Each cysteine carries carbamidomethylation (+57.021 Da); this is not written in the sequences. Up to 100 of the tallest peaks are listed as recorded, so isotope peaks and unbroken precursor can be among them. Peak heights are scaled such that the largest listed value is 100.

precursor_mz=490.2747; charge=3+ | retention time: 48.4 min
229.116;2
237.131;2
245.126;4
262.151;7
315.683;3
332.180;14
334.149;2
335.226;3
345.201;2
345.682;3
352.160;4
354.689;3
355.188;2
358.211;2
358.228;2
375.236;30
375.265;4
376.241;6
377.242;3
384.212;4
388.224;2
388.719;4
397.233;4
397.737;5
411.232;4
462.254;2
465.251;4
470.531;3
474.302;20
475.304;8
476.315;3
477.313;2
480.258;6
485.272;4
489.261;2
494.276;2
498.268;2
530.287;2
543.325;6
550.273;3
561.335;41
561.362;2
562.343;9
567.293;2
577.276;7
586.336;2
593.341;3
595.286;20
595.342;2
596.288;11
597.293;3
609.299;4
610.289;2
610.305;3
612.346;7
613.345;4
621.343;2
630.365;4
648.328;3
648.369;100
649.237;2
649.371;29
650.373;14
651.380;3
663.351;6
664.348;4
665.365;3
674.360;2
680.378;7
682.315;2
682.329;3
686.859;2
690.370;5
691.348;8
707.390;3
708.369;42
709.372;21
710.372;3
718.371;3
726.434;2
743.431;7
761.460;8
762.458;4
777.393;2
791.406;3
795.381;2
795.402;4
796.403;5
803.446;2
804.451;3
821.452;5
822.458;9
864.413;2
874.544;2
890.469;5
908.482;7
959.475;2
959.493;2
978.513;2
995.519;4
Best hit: DKHVDLLSSVISR
Probability: 0.99
Molecular formula: C63H109N19O21
Calculated mass: 1467.8045 Da
Mass error: -1.5 ppm
Backbone bonds with an ion: 8 of 12
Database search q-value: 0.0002
Assignments:
mz,ion
262.151,y2
375.236,y3
474.302,y4
561.335,y5
648.369,y6
761.460,y7
874.544,y8
480.258,b4
595.286,b5
708.369,b6
354.689,b6 2+
821.452,b7
411.232,b7 2+
908.482,b8
995.519,b9
498.268,b9 2+
245.126,y2-NH3
358.211,y3-NH3
543.325,y5-H2O
630.365,y6-H2O
315.683,y6-H2O 2+
743.431,y7-H2O
462.254,b4-H2O
577.276,b5-H2O
690.370,b6-H2O
691.348,b6-NH3
345.682,b6-H2O 2+
803.446,b7-H2O
890.469,b8-H2O
595.342,b11-H2O 2+
567.293,a5
680.378,a6
352.160,internal HVD
355.188,b6 2+ M+1
376.241,y3 M+1
377.242,y3 M+2
475.304,y4 M+1
562.343,y5 M+1
596.288,b5 M+1
597.293,b5 M+2
649.371,y6 M+1
650.373,y6 M+2
651.380,y6 M+3
709.372,b6 M+1
710.372,b6 M+2
762.458,y7 M+1

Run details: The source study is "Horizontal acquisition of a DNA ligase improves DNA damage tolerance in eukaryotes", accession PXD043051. Origin (species): Adineta vaga. The sample: material: whole animal soluble protein extract. Proteolytic enzyme: trypsin. Instrument = timsTOF Pro.